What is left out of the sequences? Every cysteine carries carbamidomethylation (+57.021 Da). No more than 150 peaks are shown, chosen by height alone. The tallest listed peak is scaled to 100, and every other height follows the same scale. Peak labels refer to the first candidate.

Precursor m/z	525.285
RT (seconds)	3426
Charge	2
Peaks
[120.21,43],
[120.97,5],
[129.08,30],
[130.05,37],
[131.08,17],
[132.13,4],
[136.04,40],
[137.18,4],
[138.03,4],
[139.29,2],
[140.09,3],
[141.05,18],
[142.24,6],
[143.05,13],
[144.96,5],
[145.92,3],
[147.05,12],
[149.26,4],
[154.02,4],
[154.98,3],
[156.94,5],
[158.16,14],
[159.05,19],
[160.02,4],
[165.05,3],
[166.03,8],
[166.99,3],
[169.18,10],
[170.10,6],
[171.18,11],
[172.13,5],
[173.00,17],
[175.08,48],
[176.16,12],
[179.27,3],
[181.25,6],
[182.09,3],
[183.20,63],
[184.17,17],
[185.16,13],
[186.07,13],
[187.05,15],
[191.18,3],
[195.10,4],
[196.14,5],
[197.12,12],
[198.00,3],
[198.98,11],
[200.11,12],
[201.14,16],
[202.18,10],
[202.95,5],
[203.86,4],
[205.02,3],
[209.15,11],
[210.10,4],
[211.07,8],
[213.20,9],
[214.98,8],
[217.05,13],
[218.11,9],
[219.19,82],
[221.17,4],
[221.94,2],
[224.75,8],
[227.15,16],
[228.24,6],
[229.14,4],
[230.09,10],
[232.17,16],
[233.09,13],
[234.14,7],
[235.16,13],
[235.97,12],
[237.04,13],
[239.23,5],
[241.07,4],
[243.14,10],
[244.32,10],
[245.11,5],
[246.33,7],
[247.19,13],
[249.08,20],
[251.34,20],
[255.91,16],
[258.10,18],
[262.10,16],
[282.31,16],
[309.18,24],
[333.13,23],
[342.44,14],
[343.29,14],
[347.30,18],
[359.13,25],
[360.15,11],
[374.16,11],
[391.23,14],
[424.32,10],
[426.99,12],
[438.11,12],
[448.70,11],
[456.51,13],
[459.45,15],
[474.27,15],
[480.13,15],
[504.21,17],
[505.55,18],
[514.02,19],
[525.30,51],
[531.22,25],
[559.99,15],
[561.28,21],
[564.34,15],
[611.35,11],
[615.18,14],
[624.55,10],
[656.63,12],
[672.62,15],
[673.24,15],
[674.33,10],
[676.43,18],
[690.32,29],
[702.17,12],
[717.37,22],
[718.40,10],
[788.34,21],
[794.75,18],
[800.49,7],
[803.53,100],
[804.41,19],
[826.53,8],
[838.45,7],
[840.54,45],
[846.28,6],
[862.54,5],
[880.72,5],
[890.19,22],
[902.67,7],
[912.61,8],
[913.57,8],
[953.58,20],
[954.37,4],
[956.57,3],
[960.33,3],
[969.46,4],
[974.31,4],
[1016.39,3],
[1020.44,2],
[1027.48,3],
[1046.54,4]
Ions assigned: 175.08 [y1 +R], 359.13 [y3 +AL], 474.27 [y4 +D], 561.28 [y5 +S], 690.32 [y6 +E], 803.53 [y7 +L], 247.19 [b2 +FV], 219.19 [a2], 673.24 [y6-NH3 or b6-H2O], 804.41 [y7 iso1]
Plausible peptides:
#1 FVLESDALR | 99%
Formula: C47H76N12O15 | Share of listed intensity explained: 18% | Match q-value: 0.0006 | Neutral mass: 1048.555 Da | Residues the ladder does not order: F1-V2, A7-L8

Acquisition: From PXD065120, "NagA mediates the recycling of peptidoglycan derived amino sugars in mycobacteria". The sample was obtained from Mycolicibacterium smegmatis. Sample conditions: material: whole cells; medium: Middlebrook 7H9; time: mid-exponential phase (OD600 0.8); genotype: nagA deletion mutant. Proteins were subjected to digestion with trypsin. The experiment used Orbitrap Fusion as its mass spectrometer. Fragment tolerance: 0.5 m/z.